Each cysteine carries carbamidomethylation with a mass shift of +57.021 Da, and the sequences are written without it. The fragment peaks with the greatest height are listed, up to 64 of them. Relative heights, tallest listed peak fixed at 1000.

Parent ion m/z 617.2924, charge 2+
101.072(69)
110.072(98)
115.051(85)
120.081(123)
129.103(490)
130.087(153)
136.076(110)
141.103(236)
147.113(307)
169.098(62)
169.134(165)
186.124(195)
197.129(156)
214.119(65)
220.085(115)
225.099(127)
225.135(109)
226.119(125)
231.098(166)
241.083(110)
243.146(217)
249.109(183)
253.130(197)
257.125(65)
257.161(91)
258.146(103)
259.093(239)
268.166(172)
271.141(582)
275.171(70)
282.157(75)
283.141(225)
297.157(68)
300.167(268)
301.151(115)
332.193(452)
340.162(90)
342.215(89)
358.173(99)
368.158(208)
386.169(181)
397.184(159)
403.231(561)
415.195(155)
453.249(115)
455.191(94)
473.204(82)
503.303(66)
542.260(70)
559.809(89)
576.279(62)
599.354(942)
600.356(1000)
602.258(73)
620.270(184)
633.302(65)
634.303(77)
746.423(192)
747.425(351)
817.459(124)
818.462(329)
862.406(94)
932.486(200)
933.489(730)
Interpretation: EEIK(gg)FSHTE (90%)
Matched intensity: 14%
Cleavages seen: 6 of 8
Organism: Homo sapiens
Residues the ladder does not order: T8-E9
Assignments:
110.072: immonium H
120.081: immonium F
231.098: a2
241.083: b2-H2O
249.109: y2
259.093: b2
368.158: y3-H2O
386.169: y3
455.191: y4-H2O
473.204: y4
602.258: y5-H2O
620.270: y5
862.406: y6

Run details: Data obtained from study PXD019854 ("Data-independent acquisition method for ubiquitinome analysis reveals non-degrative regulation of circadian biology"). The biological material was derived from Homo sapiens. The sample: strain: U2OS; material: cells; treatment: MG132 (proteasome inhibitor); dose: 10 µM; time: 4 h; medium: DMEM with 10% fetal bovine serum; extract: diGly (K-ε-GG) antibody enrichment; fraction: pool P2. The peptides come from proteins digested with trypsin. Acquisition: HCD on Q Exactive.